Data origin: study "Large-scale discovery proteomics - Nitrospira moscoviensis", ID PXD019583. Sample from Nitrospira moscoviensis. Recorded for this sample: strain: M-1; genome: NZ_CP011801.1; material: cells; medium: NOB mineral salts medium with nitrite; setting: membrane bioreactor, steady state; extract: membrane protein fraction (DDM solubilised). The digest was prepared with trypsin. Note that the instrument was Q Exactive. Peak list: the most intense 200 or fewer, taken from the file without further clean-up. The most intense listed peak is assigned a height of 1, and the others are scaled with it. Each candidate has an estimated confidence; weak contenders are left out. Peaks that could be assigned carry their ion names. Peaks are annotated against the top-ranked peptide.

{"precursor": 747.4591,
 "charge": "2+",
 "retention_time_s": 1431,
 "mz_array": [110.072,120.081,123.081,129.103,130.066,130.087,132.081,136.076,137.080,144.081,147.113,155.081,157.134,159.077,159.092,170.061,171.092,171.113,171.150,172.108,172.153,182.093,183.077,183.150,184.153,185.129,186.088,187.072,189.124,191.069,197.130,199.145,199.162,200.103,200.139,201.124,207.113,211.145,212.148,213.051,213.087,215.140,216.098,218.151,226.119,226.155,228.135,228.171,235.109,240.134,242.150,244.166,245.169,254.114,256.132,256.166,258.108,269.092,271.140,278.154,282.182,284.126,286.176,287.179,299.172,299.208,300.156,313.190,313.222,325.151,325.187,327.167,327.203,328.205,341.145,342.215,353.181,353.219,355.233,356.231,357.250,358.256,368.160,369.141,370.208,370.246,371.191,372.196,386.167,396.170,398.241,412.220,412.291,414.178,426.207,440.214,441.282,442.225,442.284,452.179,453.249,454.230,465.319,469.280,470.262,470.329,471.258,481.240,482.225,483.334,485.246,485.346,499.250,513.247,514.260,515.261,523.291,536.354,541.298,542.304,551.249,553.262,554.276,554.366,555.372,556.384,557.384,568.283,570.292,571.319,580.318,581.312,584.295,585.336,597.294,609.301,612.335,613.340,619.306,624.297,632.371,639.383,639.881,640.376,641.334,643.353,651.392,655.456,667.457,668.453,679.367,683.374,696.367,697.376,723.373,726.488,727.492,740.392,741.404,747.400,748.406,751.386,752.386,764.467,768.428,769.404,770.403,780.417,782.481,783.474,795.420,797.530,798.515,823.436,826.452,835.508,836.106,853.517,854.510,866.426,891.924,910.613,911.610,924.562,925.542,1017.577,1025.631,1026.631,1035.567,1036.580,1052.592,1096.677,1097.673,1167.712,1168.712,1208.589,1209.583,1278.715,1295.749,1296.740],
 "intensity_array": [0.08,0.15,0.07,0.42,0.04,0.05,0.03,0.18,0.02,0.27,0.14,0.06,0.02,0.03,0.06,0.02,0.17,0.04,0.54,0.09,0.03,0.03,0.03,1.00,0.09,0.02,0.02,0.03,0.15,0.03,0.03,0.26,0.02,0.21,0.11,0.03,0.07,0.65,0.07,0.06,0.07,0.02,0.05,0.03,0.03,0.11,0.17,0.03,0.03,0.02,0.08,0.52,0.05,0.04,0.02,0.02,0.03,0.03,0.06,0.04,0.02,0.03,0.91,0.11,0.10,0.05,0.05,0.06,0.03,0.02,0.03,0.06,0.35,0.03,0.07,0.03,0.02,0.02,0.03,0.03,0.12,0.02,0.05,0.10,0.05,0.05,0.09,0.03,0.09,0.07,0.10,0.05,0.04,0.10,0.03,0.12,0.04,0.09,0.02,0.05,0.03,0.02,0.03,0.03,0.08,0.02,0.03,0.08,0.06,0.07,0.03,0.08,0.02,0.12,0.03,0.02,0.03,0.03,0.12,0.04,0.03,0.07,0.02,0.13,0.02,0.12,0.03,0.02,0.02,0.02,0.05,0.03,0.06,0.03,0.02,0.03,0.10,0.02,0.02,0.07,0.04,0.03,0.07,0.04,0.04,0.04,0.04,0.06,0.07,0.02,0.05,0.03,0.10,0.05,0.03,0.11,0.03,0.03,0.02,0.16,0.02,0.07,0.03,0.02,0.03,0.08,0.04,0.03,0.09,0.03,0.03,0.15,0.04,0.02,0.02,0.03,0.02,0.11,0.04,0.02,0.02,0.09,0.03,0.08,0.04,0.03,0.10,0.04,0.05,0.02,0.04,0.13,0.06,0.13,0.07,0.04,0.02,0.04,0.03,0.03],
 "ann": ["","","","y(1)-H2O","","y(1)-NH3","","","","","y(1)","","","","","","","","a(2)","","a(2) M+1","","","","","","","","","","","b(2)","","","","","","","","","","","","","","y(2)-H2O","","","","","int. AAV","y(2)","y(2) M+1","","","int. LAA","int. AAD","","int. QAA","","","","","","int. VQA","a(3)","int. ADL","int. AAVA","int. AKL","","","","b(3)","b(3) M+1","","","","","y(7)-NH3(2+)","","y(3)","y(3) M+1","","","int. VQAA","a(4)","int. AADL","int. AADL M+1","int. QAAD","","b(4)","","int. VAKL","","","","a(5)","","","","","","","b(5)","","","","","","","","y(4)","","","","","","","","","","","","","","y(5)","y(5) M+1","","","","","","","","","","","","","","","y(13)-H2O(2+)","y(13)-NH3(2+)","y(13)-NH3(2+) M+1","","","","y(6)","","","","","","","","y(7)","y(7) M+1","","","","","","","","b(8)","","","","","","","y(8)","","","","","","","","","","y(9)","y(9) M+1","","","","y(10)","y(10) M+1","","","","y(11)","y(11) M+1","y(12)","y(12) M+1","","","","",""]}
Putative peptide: VVQAADLAAVAKLPK
Confidence: secure, 99%
Other candidates: none close
PTMs: none
Chemical formula: C68H120N18O19
Calculated monoisotopic mass: 1492.8977 Da
Mass error: +4.0 ppm
Matched intensity: 33%
Bond coverage: 13 of 14
Protein match: Multifunctional fusion protein (rplJL, A0A0K2G9H7)
Residues: 118-132